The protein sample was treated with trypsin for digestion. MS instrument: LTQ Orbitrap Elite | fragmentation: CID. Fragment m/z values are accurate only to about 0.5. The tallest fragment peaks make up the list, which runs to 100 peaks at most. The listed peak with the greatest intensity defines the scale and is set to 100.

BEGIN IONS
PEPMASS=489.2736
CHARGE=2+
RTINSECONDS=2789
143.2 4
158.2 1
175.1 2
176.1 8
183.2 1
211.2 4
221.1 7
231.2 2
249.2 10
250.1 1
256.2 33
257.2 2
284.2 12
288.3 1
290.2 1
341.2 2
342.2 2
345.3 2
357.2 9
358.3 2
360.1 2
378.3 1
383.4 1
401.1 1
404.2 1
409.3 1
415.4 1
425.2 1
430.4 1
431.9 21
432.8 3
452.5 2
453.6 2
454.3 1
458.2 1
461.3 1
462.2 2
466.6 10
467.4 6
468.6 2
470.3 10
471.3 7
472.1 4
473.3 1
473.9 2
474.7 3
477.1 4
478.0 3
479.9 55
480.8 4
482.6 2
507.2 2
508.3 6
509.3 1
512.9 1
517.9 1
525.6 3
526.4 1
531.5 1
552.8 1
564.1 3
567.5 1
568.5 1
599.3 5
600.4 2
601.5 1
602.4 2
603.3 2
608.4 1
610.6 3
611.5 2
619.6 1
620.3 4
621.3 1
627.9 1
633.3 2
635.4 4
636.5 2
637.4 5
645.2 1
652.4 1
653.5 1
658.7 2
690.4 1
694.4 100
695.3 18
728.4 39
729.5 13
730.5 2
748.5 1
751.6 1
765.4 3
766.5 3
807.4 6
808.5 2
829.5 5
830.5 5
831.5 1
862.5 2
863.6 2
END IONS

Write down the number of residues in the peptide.
8 residues long.

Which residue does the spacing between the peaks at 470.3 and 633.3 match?
The gap amounts to 163.0; the matching residue is tyrosine (Y) at residue mass 163.1.

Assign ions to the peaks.
345.3 y(3)+ +GLR, 508.3 y(4)+ +Y, 637.4 y(5)+ +E, 694.4 y(6)+ +G, 807.4 y(7)+ +I, 284.2 b(2)+ +[Carbamidomethyl]-LI, 470.3 b(4)+ +GE, 633.3 b(5)+ +Y, 620.3 y(5)-NH3+, 143.2 a(1)+, 256.2 a(2)+, 479.9 p-H2O++, 509.3 y(4)+ isotope, 621.3 y(5)-NH3+ isotope, 695.3 y(6)+ isotope, 808.5 y(7)+ isotope

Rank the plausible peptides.
- [Carbamidomethyl]-LIGEYGLR (0.90)

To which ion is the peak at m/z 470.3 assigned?
The signal at m/z 470.3 corresponds to b(4)+, namely the first 4 residues (LIGE), charge 1+.

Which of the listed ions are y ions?
y3, y4, y5, y6 and y7.